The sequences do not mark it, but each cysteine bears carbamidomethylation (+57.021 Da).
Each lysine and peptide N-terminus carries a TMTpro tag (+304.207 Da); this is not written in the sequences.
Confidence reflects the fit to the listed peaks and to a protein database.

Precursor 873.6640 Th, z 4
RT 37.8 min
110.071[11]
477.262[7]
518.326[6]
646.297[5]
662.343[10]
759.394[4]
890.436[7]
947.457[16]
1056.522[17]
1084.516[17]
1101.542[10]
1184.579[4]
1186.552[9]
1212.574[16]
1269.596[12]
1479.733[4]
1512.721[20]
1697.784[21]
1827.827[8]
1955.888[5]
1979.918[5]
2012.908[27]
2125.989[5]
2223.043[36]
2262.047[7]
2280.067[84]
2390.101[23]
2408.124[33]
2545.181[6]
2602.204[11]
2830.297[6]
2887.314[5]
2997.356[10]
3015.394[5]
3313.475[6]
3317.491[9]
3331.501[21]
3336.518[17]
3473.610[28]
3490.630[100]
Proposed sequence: GDQGPMGHQGPIGQEGEP(ox)GRP(ox)GSP(ox)GLPGM(ox)P(ox)GR [0.25]; else GDQGPMGHQGPIGQEGEP(ox)GRP(ox)GSP(ox)GLP(ox)GM(ox)PGR [0.25]; else GDQGPMGHQGPIGQEGEP(ox)GRP(ox)GSP(ox)GLP(ox)GMP(ox)GR [0.20]
The peaks do not settle the modification site.
Peaks accounted for (first sequence):
y23 2280.067
y22 2223.043
y24 2408.124
y20 2012.908
y24-H2O 2390.101
y15 1512.721
b8 1084.516
a8 1056.522
b9 1212.574
b7 947.457
b10 1269.596
immonium H 110.071
y26 2602.204
b4 662.343
y30-H2O 2997.356
y12 1186.552
y18 1827.827
b6 890.436
b2 477.262
y23-H2O 2262.047
y28 2830.297
y25 2545.181
y19 1955.888
y29 2887.314
y21 2125.989
y30 3015.394
b17 1979.918
y6 646.297
b12 1479.733
a9 1184.579
b5 759.394

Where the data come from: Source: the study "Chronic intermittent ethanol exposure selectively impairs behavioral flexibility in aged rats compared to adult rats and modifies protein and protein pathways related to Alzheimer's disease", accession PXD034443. Source species: Rattus norvegicus. Sample details: material: hippocampus; time: young adult (8 weeks old at start); tmt mix: ethanol gavage and water gavage rats; fraction: 14. Digest: trypsin. Recorded on Q Exactive HF.